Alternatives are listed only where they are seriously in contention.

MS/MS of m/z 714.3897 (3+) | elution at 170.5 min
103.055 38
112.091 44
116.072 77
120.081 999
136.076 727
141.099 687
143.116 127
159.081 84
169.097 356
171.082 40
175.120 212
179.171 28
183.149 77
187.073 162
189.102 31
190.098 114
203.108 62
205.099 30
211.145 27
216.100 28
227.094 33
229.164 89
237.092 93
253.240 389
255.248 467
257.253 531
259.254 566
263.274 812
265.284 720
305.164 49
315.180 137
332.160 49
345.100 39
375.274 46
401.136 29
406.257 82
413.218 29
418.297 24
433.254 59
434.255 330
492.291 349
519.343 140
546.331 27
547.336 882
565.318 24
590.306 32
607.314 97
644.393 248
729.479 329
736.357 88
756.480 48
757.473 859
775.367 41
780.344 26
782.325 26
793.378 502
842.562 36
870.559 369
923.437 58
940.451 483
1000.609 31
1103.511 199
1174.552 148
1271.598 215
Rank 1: (+304.21)-ELPLLPAYFGEDGIFR
ID confidence: confident
Modified residues: a TMTpro tag on the N-terminus
Molecular formula: C96[13C]7H154N20[15N]2O27
Calculated mass: 2140.1529 Da
Precursor error: -2.6 ppm
Share of listed intensity explained: 58%
Bond coverage: 13 of 15
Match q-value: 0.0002
Observed mass: 2140.147 Da
Order not shown by the fragments: G13-F15
Matched peaks: 175.120 [y1]; 492.291 [y4]; 607.314 [y5]; 736.357 [y6]; 793.378 [y7]; 940.451 [y8]; 1103.511 [y9]; 1174.552 [y10]; 1271.598 [y11]; 434.255 [b1]; 547.336 [b2]; 644.393 [b3]; 757.473 [b4]; 870.559 [b5]; 305.164 [y2-NH3]; 775.367 [y7-H2O]; 923.437 [y8-NH3]; 406.257 [a1]; 519.343 [a2]; 729.479 [a4]; 842.562 [a5]; 169.097 [int. PA]; 183.149 [int. LP-CO]; 211.145 [int. LP]; 332.160 [int. PAY]; 120.081 [imm F]; 136.076 [imm Y]

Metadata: Sample origin: Cricetulus griseus. Recorded for this sample: run type: fraction series; strain: CHO-K1 GS; material: cells; extract: tryptic peptides, high pH reversed-phase fraction; fraction: fraction 3. Proteins were subjected to digestion with trypsin. Acquisition was done on timsTOF Pro.